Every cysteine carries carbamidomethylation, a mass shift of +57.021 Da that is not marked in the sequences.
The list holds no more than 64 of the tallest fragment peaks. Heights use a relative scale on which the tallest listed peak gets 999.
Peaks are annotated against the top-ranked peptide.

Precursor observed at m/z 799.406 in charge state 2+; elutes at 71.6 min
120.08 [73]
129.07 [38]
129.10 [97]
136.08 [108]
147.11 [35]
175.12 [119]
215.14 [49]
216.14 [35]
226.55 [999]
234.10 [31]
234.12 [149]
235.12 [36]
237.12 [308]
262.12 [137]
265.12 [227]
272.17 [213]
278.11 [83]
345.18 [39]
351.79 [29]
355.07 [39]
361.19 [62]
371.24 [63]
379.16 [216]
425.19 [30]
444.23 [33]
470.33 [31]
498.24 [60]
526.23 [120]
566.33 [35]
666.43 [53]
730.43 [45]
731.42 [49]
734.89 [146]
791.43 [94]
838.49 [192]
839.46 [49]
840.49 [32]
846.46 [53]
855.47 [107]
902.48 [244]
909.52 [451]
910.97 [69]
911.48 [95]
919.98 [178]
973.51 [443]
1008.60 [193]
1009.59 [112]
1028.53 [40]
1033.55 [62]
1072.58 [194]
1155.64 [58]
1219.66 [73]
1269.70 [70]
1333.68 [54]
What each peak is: [(175.12, "y1 +R"), (272.17, "y2 +P"), (371.24, "y3 +V"), (730.43, "y6 +VM[Oxidation]I"), (902.48, "y8 +GD"), (973.51, "y9 +A"), (1072.58, "y10 +V"), (1219.66, "y11 +F"), (1333.68, "y12 +N"), (265.12, "b2 +TY"), (379.16, "b3 +N"), (526.23, "b4 +F"), (666.43, "y6-CH4SO"), (909.52, "y9-CH4SO"), (1155.64, "y11-CH4SO"), (1269.70, "y12-CH4SO"), (237.12, "a2"), (498.24, "a4"), (120.08, "imm(F)"), (136.08, "imm(Y)")]
Top candidate: TYNFVAGDVM[Oxidation]IVPR - secure
PTMs: oxidation on M10
Bond coverage: 9 of 13
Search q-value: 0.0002

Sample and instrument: The sample under study is from Fomitopsis pinicola. Digestion was done with trypsin. Mass spectrometer: Orbitrap Exploris 480.